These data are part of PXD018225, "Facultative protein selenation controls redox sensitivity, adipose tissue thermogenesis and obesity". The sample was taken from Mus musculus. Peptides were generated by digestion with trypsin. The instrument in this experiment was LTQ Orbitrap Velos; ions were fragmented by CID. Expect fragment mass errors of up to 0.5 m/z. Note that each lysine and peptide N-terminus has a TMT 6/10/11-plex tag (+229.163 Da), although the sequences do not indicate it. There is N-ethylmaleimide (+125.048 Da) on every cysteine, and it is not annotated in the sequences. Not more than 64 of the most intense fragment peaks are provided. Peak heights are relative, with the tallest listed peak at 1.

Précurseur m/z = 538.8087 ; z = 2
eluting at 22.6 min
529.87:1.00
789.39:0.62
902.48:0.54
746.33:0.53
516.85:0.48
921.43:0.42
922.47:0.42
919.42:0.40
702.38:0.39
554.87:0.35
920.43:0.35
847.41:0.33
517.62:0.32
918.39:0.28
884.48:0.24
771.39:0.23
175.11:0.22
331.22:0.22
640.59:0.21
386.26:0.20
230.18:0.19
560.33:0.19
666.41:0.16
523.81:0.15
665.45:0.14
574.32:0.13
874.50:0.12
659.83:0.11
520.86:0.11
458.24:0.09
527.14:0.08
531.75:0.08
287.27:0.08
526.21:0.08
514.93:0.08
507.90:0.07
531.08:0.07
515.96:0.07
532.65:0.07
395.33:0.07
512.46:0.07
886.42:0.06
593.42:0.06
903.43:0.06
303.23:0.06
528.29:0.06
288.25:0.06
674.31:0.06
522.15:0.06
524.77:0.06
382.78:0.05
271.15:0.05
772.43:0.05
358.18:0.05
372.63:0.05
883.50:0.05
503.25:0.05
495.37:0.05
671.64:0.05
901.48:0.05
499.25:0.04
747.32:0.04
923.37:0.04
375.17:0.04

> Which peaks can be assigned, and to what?
175.11 y1 +R | 375.17 y3 +SL | 503.25 y4 +Q | 560.33 y5 +G | 746.33 y6 +W | 331.22 b1 +T | 574.32 b3 +WG | 702.38 b4 +Q | 789.39 b5 +S | 902.48 b6 +L | 271.15 y2-NH3 | 358.18 y3-NH3 | 499.25 b2-H2O | 771.39 b5-H2O | 884.48 b6-H2O | 303.23 a1 | 874.50 a6 | 529.87 p-H2O²⁺ | 747.32 y6+i | 903.43 b6+i

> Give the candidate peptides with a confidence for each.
{"TWGQSLR": "99%"}

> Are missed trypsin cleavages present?
The peptide contains none.